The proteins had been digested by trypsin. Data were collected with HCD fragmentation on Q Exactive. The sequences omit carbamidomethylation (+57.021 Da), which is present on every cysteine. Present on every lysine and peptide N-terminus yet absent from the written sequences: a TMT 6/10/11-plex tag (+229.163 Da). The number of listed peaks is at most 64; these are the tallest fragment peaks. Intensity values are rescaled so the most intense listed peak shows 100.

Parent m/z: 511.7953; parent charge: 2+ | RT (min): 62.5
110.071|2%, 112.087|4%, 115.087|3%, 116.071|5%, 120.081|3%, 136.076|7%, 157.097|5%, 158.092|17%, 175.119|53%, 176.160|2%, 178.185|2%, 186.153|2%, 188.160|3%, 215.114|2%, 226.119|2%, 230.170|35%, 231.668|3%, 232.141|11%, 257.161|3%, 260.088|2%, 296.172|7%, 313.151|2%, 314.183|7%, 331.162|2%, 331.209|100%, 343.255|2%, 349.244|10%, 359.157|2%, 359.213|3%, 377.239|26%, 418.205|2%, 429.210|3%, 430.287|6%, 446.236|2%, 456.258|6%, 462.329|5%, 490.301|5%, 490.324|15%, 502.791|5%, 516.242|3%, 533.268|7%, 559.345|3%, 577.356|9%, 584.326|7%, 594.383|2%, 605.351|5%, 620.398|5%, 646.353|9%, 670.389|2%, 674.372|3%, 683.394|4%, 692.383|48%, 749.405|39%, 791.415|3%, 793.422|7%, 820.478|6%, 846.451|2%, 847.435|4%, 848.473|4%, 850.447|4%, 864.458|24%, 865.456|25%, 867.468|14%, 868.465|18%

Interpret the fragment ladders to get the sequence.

The precursor at m/z 511.7953, charge 2+, has a neutral mass of 1021.576 Da.

The y series goes from the C-terminus, and its starting value is water plus a proton (19.018):
y1 175.119: +156.101 = R
y? 331.209: +156.090 = perhaps R, or G + V (order unknown)
y? 446.236: +115.027 = D
y? 533.268: +87.032 = S
y? 646.353: +113.085 = L/I
Step from the last y ion to MH+: 376.23 = F with the terminal +229.16

From a start of one proton (1.007), the b ions read from the N-terminal end:
b1 377.239: +376.232 = F with the terminal +229.16
b2 490.324: +113.085 = L/I
b3 577.356: +87.032 = S
b4 692.383: +115.027 = D
b5 749.405: +57.022 = G
b6 848.473: +99.068 = V
Interval from the last b ion to the full peptide (MH+ less H2O): 156.10 = R

It matches FISDGVR, which is 1021.576 Da by calculation. The mass differences alone cannot distinguish L from I.

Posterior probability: 99%
Fragment matches: 331.209: y3, 175.119: y1, 692.383: b4, 749.405: b5, 230.170: whole tag, 377.239: b1, 158.092: y1-NH3, 490.324: b2, 349.244: a1, 646.353: y6, 577.356: b3, 533.268: y5, 314.183: y3-NH3, 820.478: a6, 462.329: a2, 502.791: p-H2O(2+), 157.097: int. GV, 112.087: imm R-NH3, 848.473: b6, 257.161: y2-NH3, 559.345: b3-H2O, 429.210: y4-NH3, 516.242: y5-NH3, 674.372: b4-H2O, 120.081: imm F, 260.088: int. SDG, 359.157: int. SDGV, 446.236: y4